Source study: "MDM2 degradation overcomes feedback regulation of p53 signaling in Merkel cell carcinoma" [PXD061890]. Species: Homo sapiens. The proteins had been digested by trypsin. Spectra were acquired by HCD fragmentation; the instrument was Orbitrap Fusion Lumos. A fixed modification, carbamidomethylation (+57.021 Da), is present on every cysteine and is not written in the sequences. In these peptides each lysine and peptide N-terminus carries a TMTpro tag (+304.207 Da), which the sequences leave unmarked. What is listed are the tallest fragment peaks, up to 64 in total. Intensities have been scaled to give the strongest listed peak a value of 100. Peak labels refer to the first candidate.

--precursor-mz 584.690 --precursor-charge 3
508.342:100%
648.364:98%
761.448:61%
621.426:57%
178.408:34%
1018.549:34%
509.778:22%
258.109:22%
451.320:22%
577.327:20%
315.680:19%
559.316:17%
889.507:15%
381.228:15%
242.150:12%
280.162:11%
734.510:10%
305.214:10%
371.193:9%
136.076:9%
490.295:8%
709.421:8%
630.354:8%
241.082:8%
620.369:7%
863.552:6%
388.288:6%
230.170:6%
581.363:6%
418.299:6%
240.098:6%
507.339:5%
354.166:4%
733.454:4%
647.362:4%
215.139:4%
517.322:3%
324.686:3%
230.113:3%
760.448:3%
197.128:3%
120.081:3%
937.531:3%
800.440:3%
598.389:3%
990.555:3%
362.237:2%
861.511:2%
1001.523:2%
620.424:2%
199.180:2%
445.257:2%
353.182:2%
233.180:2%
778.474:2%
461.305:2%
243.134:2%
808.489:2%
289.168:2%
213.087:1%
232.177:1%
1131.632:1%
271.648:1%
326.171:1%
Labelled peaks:
ion	m/z
internal EI-CO	215.14
internal QE-CO	230.11
internal QE-H2O	240.10
internal LQ	242.15
internal EI	243.13
internal QE	258.11
tag ion	305.21
internal LQE-H2O	353.18
b1+	362.24
internal LQE	371.19
y1+	451.32
b2+	490.30
y2+	508.34
b3-H2O+	559.32
b3+	577.33
a4+	620.37
y3+	621.43
b4-H2O+	630.35
b4+	648.36
a5+	733.45
y4+	734.51
b5+	761.45
a6+	861.51
y5+	863.55
b6+	889.51
a7+	990.56
b7-NH3+	1001.52
b7+	1018.55
b8+	1131.63
Candidates, best first:
1) GQSALQEILGK (confidence 99%)
Monoisotopic mass: 1751.0438 Da; Intensity explained: 73%; Species: Homo sapiens; Stretches of unproven order: none